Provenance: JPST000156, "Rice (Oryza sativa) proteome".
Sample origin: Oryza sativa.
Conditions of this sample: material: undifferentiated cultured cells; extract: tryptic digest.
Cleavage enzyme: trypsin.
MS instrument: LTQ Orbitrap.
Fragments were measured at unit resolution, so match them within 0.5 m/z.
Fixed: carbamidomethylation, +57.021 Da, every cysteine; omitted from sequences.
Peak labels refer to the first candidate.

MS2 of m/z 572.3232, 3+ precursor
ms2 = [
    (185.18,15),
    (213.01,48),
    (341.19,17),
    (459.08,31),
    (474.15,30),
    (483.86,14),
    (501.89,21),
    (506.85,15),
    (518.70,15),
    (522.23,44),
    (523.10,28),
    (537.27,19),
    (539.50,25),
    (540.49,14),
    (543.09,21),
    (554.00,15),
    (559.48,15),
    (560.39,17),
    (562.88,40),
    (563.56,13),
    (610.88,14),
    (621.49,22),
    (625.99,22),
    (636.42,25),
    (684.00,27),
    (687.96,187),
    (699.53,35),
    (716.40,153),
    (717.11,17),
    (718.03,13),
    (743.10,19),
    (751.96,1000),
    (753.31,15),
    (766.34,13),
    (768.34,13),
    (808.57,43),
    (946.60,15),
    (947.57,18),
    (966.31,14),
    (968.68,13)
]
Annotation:
- 636.42: y5
- 687.96: y12 2+
- 459.08: y12 3+
- 716.40: y13 2+ +G
- 751.96: y14 2+ +A
- 501.89: y14 3+
- 808.57: y15 2+ +I
- 539.50: y15 3+
- 213.01: b2 +VI
Assignment: VIAGPGDKPMIVVQYK - 0.99
Theoretical neutral mass: 1713.9488 Da | Precursor mass error: -0.6 ppm | Order not fixed by the main ion series: P5-I11, V12-K16